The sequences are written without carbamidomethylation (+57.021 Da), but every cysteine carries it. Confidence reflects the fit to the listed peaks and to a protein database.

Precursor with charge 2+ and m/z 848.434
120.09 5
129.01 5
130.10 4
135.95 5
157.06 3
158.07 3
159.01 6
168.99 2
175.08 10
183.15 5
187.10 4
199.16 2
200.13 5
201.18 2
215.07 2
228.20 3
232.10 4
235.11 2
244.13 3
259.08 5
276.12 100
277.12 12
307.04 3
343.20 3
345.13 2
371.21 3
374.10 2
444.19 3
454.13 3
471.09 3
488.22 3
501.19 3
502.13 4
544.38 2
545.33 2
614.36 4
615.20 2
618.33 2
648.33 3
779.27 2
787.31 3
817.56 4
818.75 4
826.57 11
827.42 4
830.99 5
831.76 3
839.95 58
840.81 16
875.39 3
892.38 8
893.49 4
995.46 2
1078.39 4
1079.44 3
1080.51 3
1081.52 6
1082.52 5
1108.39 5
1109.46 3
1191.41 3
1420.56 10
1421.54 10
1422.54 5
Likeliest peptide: RATTAFMLWLNDTR
Confidence: very high
Modifications: none
Formula: C75H118N22O21S
Bonds covered: 9 of 13
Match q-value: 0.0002
Species: Drosophila melanogaster
Neutral mass: 1694.853 Da
Order not fixed by the main ion series: R1-A2, T3-A5, N11-D12
Peak identities: y(1) +R at 175.08, y(2) +T at 276.12, y(5) +LND at 618.33, b(2) +RA at 228.20, b(5) +TTA at 501.19, b(6) +F at 648.33, b(7) +M at 779.27, b(8) +L at 892.38, b(9) +W at 1078.39, b(10) +L at 1191.41, b(12) +ND at 1420.56, y(1)-H2O at 157.06, y(2)-NH3 at 259.08, y(3)-NH3 at 374.10, y(4)-NH3 at 488.22, y(6)-NH3 at 787.31, b(8)-NH3 at 875.39, a(1) at 129.01, a(2) at 200.13, immonium F at 120.09, immonium W at 159.01, b(8) 13C at 893.49, b(9) 13C at 1079.44, b(12) 13C at 1421.54

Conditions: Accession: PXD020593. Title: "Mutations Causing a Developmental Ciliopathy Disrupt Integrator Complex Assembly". The study's record names Drosophila melanogaster and Homo sapiens. Conditions of this sample: strain: S2. Proteins were proteolysed with trypsin. Instrument used: Orbitrap Fusion. Fragments were measured at unit resolution, so match them within 0.5 m/z.